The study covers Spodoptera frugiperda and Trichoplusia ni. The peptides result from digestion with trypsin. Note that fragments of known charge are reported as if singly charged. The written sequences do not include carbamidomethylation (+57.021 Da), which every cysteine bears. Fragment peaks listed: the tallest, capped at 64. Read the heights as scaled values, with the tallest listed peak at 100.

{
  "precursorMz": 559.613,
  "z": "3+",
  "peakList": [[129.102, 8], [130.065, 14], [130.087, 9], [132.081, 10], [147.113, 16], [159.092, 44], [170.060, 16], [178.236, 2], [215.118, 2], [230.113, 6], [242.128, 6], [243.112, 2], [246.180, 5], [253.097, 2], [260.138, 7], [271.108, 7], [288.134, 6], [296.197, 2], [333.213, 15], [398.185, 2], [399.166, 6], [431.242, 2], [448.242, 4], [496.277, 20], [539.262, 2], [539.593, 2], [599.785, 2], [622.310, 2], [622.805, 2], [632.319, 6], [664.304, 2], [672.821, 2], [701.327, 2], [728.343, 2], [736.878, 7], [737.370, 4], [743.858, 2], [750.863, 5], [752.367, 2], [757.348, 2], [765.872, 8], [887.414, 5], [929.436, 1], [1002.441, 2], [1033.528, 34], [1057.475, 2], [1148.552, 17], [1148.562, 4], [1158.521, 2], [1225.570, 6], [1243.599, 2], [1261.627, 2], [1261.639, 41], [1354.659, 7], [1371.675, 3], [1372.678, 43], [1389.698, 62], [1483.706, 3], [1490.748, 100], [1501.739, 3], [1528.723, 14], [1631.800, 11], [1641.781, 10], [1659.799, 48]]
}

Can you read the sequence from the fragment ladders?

A neutral mass of 1675.817 Da follows from the precursor at m/z 559.613 with charge 3+.

y ladder, read from the C-terminal end, beginning with water plus a proton (19.018):
y1 147.113: +128.095 = K
y2 246.180: +99.067 = V
y3 333.213: +87.033 = S
y4 448.242: +115.029 = D
y(n) 1033.528: +585.286 = a gap (residues unknown)
y(n) 1148.552: +115.024 = D
y(n) 1261.639: +113.087 = L/I
y(n) 1389.698: +128.059 = Q
y(n) 1490.748: +101.050 = T
What is left from the last y ion to MH+: 186.08 = W

b series, N-terminal residue first, counted from a proton (1.007):
b2 288.134: +287.127 = a gap consistent with M + R, or T + W
b(n) 701.327: +413.193 = a gap (residues unknown)

Given the precursor mass, the b ion at 701.327 and the y ion at 1033.528 break bonds that are 57.02 apart: G
Given the precursor mass, the b ion at 701.327 and the y ion at 448.242 break bonds that are 528.26 apart: a gap (residues unknown)

Sequence with mass gaps: WTQLDG[gap 528.26]DSVK. I and L are not distinguished.

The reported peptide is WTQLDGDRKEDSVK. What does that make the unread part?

528.26: DRKE, 528.266 by calculation
Calculated mass 1675.817 Da; observed 1675.817 Da.

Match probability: 99%
Peaks accounted for: y13 (1490.748); y12 (1389.698); imm(W) (159.092); y12-NH3 (1372.678); y11 (1261.639); y9 (1033.528); y10 (1148.552); y1 (147.113); y3 (333.213); y1-NH3 (130.087); b13 2+ (765.872); y1-H2O (129.102); y13-H2O 2+ (736.878); a2 (260.138); internal TQ (230.113); b2 (288.134); b3-NH3 (399.166); y2 (246.180); y13-NH3 2+ (737.370); y4 (448.242); y12-H2O (1371.675); y11-NH3 2+ (622.805); b3-H2O (398.185); b11 2+ (672.821); b11-NH3 2+ (664.304); b13-NH3 2+ (757.348); y7 2+ (431.242); b6 (701.327)